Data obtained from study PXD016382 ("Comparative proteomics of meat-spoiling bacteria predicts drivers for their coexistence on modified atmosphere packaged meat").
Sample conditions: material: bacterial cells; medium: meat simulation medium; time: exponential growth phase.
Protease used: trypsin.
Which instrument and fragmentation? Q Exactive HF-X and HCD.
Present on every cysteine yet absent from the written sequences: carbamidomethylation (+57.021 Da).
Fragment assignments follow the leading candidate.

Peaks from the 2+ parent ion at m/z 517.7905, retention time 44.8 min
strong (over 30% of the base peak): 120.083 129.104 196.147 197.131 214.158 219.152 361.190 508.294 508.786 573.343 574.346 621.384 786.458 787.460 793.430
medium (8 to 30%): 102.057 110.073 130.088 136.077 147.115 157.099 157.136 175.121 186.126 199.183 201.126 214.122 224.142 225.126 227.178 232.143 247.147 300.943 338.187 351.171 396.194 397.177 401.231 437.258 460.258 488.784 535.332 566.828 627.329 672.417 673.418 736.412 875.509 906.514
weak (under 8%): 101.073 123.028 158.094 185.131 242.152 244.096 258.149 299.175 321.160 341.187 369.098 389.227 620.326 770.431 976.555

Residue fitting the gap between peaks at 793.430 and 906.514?
The residue mass of leucine or isoleucine (L/I) is 113.084, which matches the gap of 113.084.

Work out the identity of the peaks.
101.073 a1+, 136.077 imm(Y), 158.094 y1-NH3+, 175.121 y1+, 214.158 a2+, 224.142 b2-H2O+, 225.126 b2-NH3+, 242.152 b2+, 299.175 b3+, 321.160 y2-NH3+, 338.187 y2+, 396.194 b4-H2O+, 397.177 b4-NH3+, 437.258 y3+, 508.294 y4+, 508.786 parent-H2O++, 621.384 y5+, 736.412 y6+, 793.430 y7+, 906.514 y8+

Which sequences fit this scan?
  QLGDLAVYR: 0.99

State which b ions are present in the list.
b2 and b3.

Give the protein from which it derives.
Enolase (eno, A0AAW9JYH5, Carnobacterium maltaromaticum), residues 415 to 423.

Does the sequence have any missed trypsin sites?
No, none.

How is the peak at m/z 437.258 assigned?
Ion y3+ is the peak at m/z 437.258: the last 3 residues (VYR), charge 1+.